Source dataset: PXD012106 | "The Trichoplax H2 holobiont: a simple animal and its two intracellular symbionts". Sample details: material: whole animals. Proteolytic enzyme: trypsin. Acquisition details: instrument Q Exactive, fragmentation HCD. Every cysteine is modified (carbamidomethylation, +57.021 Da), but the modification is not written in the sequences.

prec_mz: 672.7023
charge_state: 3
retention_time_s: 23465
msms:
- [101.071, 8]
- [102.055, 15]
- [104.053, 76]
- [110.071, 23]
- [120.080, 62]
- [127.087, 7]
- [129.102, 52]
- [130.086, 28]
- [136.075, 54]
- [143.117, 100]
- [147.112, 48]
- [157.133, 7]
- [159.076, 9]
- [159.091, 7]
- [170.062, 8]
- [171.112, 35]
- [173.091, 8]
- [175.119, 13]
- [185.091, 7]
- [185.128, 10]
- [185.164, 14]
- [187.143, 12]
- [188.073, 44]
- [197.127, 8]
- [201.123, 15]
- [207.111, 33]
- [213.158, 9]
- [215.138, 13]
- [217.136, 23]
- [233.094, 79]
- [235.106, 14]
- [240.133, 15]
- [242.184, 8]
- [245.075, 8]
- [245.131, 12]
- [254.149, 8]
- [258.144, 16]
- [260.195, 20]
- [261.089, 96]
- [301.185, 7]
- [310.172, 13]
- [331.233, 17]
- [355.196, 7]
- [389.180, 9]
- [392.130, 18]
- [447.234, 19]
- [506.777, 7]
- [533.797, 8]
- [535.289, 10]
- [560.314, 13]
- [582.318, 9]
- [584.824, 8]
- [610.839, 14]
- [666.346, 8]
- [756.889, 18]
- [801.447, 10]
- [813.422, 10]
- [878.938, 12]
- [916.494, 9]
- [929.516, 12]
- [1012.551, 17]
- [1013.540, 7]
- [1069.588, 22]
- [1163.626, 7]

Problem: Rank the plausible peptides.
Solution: {"GLSFATISAVGPNGAIIHYK": "99%"}

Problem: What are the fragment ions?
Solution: {"imm(H)": 110.07, "imm(F)": 120.08, "y(1)-H2O+": 129.10, "y(1)-NH3+": 130.09, "imm(Y)": 136.08, "a(2)+": 143.12, "y(1)+": 147.11, "b(2)+": 171.11, "b(3)-H2O+": 240.13, "internal-VGP": 254.15, "b(3)+": 258.14, "y(2)+": 310.17, "y(3)+": 447.23, "y(9)++": 506.78, "y(10)++": 535.29, "y(4)+": 560.31, "y(11)++": 584.82, "y(7)+": 801.45, "b(10)-H2O+": 929.52, "y(9)+": 1012.55, "y(10)+": 1069.59}